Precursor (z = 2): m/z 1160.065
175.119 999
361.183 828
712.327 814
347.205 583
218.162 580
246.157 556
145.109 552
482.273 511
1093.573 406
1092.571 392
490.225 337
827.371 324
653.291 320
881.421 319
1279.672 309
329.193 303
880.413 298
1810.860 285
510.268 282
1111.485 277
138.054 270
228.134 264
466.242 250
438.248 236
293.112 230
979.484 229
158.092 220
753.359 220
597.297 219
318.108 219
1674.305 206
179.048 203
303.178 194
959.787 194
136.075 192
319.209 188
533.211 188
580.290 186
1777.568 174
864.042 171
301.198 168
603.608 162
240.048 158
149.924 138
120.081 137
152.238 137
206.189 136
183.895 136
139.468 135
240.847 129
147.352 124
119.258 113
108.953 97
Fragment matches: immonium Y = 136.075 | intact tag = 145.109 | y1-17 = 158.092 | y1 = 175.119 | a1 = 218.162 | internal VQ = 228.134 | b1 = 246.157 | internal YE = 293.112 | a2 = 319.209 | b2-18 = 329.193 | b2 = 347.205 | y3 = 361.183 | a3 = 482.273 | y4 = 490.225 | b3 = 510.268 | b4 = 597.297 | y5 = 653.291 | b5 = 712.327 | y7 = 880.413 | y7 M+1 = 881.421 | y8 = 979.484 | y9 = 1092.571 | y9 M+1 = 1093.573
Peptide matches:
* [iTRAQ4plex]-TTYSDNQSSVLVQVYEGER - 99%
Modified residues: an iTRAQ 4-plex tag on the N-terminus
Calculated mass: 2318.1148 Da
Explained intensity: 63%
Bond coverage: 12 of 18
Observed mass: 2318.115 Da
Peptide ends: one end was not made by the enzyme
Order not shown by the fragments: N6-V10, Q13-V14, G17-E18

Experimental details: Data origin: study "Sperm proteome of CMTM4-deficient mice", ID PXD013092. Biological source: Mus musculus. The sample: material: sperm; itraq mix: Cmtm4 knockout and wild type. Peptides were produced with trypsin as the protease. The measurements were made on Q Exactive.